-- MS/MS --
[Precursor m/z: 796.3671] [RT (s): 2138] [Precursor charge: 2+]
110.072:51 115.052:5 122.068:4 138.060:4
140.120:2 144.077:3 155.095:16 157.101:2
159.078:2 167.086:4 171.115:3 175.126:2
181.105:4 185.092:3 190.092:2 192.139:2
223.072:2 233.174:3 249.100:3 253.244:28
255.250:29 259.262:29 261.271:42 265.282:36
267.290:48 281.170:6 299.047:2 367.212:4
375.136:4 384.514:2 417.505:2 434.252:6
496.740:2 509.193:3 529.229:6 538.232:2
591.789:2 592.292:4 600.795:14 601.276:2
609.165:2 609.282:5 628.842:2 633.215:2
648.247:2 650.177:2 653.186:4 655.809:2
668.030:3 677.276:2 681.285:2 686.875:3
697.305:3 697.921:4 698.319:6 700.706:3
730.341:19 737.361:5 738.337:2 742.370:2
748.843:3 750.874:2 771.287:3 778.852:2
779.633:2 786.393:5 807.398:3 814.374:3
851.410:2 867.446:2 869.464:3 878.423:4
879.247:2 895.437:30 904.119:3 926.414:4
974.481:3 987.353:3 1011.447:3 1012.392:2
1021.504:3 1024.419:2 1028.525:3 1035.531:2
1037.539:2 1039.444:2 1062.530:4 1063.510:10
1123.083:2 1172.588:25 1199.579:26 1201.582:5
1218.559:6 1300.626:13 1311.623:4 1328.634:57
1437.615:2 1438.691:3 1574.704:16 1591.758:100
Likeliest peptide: [+304.2071]-EESSGTPAHQMN
Match confidence: fairly confident
Mods: a TMTpro tag on the N-terminus
Elemental formula: C58[13C]7H103N17[15N]2O25S
Theoretical neutral mass: 1590.7269 Da
Precursor error: -4.5 ppm
Share of listed intensity explained: 26%
Observed mass: 1590.720 Da
Cleavage: one end was not made by the enzyme
What each peak is: 110.072: imm(H) | 375.136: y3-NH3+ | 434.252: b1+ | 529.229: y4+ | 591.789: b9-H2O++ | 600.795: b9++ | 655.809: b10-H2O++ | 697.305: y6+ | 730.341: b11++ | 737.361: b4+ | 895.437: b6+ | 974.481: b7-H2O+ | 1011.447: y10-H2O+ | 1063.510: b8+ | 1311.623: b10-NH3+ | 1328.634: b10+

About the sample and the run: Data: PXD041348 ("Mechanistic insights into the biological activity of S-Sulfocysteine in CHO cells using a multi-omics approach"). The biological material was derived from Cricetulus griseus. Digestion was done with trypsin. Recorded on timsTOF Pro.